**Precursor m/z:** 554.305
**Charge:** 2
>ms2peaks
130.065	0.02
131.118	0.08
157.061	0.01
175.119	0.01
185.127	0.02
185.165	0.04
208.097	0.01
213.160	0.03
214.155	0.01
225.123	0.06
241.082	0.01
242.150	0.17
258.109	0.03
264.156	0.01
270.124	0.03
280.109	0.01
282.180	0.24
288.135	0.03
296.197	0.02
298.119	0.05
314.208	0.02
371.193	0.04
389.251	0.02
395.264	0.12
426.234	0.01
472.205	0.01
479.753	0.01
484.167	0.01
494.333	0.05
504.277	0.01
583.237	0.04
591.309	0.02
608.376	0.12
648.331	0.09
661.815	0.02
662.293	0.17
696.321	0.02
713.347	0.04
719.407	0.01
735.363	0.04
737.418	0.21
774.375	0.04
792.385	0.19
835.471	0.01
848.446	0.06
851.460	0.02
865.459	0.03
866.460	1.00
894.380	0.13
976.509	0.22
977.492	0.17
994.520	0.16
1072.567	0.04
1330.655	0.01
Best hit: IQEENVIPR(+10)
Probability: 0.99
Bonds covered: 8 of 8
From protein: Leucine-rich PPR motif-containing protein, mitochondrial (LRPPRC, P42704)
Location: 981-989
Stretches of unproven order: none
Assigned peaks:
185.127,y1
282.180,y2
395.264,y3
494.333,y4
608.376,y5
737.418,y6
866.460,y7
994.520,y8
242.150,b2
371.193,b3
713.347,b6
719.407,y6-H2O
848.446,y7-H2O
976.509,y8-H2O
977.492,y8-NH3
225.123,b2-NH3
696.321,b6-NH3
214.155,a2
185.165,int VI-CO
213.160,int VI
258.109,int QE
472.205,int EENV

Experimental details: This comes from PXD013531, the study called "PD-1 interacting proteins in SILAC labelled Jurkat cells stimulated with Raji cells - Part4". Taxonomy: Homo sapiens. Sample details: strain: Jurkat T cells with heavy-labelled Raji B cells; material: PD-1-OST affinity-purified complexes from cell lysate; extract: Strep-Tactin affinity purification. Cleavage enzyme: trypsin. Tandem mass spectra were obtained on Orbitrap Fusion Lumos. Charge deconvolution was applied to those fragments whose charge was readable.